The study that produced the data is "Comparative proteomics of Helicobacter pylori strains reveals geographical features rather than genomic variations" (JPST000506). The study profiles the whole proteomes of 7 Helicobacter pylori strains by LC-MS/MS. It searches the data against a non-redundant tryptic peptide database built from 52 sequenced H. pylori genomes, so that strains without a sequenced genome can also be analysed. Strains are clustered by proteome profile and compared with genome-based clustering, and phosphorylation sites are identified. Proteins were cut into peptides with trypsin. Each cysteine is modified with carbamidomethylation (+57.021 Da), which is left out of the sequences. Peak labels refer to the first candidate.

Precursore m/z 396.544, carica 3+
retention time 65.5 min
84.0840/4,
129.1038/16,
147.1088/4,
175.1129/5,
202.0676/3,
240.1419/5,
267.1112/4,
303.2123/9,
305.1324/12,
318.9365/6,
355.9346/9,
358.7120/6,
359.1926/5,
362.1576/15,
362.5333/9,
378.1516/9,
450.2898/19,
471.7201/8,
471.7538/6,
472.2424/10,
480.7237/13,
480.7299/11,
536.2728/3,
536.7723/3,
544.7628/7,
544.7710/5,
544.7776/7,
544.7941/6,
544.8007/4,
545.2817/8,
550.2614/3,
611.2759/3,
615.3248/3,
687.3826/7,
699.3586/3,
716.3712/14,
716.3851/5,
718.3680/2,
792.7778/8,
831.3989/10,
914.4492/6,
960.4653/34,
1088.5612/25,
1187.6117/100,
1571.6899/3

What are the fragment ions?
y2 303.21, y3 450.29, y5 716.39, y6 831.40, y7 960.47, y7(2+) 480.73, y8 1088.56, y8(2+) 544.78, b4 472.24, y5-NH3 699.36, y7-H2O(2+) 471.72, y8-NH3(2+) 536.27, precursor 1187.61, y8-NH3(2+)+i 536.77, y8(2+)+i 545.28

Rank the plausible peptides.
VKEDEHFKR (99%)

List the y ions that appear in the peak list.
y2, y3, y5, y6, y7 and y8.